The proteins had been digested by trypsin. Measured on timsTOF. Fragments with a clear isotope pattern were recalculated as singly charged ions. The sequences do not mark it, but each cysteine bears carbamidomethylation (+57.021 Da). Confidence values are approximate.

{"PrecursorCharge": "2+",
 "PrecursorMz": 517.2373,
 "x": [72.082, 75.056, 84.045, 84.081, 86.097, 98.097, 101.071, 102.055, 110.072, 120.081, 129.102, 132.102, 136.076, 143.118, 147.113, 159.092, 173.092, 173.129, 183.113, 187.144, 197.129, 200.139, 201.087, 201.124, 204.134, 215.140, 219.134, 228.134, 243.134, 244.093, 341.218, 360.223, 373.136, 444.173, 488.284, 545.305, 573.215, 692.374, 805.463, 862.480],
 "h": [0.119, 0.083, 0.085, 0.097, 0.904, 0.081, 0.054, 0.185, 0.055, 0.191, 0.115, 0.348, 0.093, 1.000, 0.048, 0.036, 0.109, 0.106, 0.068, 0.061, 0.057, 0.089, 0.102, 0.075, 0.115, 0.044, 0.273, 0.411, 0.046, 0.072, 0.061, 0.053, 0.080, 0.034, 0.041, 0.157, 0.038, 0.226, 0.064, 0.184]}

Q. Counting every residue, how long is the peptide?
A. The peptide is 9 residues long.

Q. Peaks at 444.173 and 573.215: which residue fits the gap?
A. With a residue mass of 129.043, glutamate (E) matches the gap of 129.042.

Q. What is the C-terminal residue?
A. Leucine or isoleucine, symbol L/I.

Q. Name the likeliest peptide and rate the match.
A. {"AEDQELESL": "almost certain, 99%"}

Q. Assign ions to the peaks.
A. [(132.10, "y1"), (219.13, "y2"), (201.09, "b2"), (444.17, "b4"), (573.22, "b5"), (201.12, "y2-H2O"), (173.09, "a2"), (373.14, "internal-EDQ"), (84.05, "imm(E-H2O)"), (86.10, "imm(L/I)"), (101.07, "imm(Q)"), (102.06, "imm(E)")]

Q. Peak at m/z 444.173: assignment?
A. The peak at m/z 444.173 belongs to b4, i.e. the first 4 residues (AEDQ), charge 1+.

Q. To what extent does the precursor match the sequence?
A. Theory gives m/z 517.2378; the error is then -1.1 ppm.